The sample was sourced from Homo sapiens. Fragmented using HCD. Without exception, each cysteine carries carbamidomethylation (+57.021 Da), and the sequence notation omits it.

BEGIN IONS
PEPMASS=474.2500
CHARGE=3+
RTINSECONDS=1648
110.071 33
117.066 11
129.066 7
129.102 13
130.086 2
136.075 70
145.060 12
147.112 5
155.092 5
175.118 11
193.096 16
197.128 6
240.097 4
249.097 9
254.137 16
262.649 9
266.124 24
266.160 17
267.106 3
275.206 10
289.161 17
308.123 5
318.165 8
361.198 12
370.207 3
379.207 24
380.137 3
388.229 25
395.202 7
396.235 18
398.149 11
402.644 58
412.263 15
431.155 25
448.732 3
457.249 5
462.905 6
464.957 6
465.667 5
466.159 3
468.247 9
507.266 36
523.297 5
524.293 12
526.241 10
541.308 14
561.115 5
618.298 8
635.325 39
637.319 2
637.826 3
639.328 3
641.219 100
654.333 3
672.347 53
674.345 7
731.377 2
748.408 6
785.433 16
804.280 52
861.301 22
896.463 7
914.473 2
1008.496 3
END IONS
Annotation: y1 at 147.11, y2 at 275.21, y3 at 412.26, y4 at 541.31, y5 at 672.35, y6 at 785.43, y7^2 at 457.25, b2 at 266.12, b3 at 379.21, b4 at 507.27, b4^2 at 254.14, b5 at 635.33, b5^2 at 318.17, b6 at 748.41, b8 at 1008.50, b10^2 at 637.32, y1-H2O at 129.10, y1-NH3 at 130.09, y4-H2O at 523.30, y5-H2O at 654.33, y7-NH3 at 896.46, y7-NH3^2 at 448.73, b2-NH3 at 249.10, b3-H2O at 361.20, b5-NH3 at 618.30, b6-NH3 at 731.38, parent-NH3^3 at 468.25, internal QLQ at 370.21, internal MEH-H2O at 380.14, internal EHK at 395.20, internal MEH at 398.15, internal MEHK at 526.24, Imm-H at 110.07, b10^2 isotope at 637.83
Suggested sequence: HQLQQIMEHKK via the M+1 peak (90%)
Modifications: none
Theoretical neutral mass: 1418.7453 Da
Matched intensity: 44%
Bond coverage: 9 of 10
Taxon: Homo sapiens
Precursor neutral mass: 1419.728 Da (M+1 peak)
Residues the ladder does not order: H1-Q2